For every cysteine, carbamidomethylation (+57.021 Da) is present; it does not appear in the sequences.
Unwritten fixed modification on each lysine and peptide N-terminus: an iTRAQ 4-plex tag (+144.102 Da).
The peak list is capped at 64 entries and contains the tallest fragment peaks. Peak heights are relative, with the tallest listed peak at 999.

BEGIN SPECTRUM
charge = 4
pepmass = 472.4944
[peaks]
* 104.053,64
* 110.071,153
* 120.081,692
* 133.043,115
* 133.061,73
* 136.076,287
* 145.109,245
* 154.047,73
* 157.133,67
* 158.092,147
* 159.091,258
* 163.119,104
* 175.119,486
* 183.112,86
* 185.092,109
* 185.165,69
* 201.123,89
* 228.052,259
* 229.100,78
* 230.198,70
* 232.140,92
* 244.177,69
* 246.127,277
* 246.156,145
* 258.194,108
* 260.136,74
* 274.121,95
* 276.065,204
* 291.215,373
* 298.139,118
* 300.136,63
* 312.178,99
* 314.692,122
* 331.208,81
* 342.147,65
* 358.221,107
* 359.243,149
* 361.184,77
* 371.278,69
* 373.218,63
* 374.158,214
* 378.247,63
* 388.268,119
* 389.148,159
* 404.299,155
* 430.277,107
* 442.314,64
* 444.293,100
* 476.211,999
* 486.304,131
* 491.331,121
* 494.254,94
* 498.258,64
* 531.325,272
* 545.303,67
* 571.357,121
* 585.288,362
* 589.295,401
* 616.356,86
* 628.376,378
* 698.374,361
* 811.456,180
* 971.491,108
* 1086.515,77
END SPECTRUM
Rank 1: SEDLVLDCLLSWHR
Probability: 99%
Matched intensity: 41%
Cleavages seen: 12 of 13
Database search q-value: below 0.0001
Protein: Izumo sperm-egg fusion protein 1 (Izumo1, Q9D9J7)
Position in protein: 175-188
Residues the ladder does not order: V5-L6
Fragment annotation:
- b3, 476.211
- y1, 175.119
- b4, 589.295
- y4, 585.288
- y5, 698.374
- imm(W), 159.091
- cleaved tag, 145.109
- y6, 811.456
- int. LDC, 389.148
- imm(H), 110.071
- y1-NH3, 158.092
- imm(C(cam)), 133.043
- y7, 971.491
- y2, 312.178
- b1, 232.140
- b2, 361.184
- y8, 1086.515
- y3, 498.258

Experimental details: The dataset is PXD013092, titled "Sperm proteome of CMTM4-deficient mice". Organism: Mus musculus. Digestion protease: trypsin. Spectra from Q Exactive.